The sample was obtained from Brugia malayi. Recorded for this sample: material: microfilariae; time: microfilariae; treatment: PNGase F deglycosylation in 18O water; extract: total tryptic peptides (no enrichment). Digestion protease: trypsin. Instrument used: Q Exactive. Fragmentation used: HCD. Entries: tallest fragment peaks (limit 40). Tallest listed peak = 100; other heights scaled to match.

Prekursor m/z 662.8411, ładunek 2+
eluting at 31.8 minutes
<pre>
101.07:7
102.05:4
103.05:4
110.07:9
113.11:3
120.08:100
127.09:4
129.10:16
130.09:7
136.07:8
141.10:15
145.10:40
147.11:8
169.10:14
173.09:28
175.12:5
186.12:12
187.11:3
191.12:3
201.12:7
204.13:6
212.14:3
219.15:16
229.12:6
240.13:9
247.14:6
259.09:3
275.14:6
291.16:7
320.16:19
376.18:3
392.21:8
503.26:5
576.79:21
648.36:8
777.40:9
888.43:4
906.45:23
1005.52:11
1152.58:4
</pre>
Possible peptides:
* TAFVEEAK(cam)TSGK - likely, 75%
* anything else - long shot, 25%
Observed mass: 1323.668 Da
Annotation: imm. E (102.05) | imm. F (120.08) | y1-H2O (129.10) | y1-NH3 (130.09) | a2 (145.10) | y1 (147.11) | b2 (173.09) | y2-H2O (186.12) | y2-NH3 (187.11) | internal-VE-CO (201.12) | y2 (204.13) | internal-FV-CO (219.15) | internal-VE (229.12) | internal-FV (247.14) | internal-EE (259.09) | y3 (291.16) | b3 (320.16) | internal-FVE (376.18) | y4 (392.21) | y9++ (503.26) | y10++ (576.79) | y6 (648.36) | y7 (777.40) | y8-H2O (888.43) | y8 (906.45) | y9 (1005.52) | y10 (1152.58)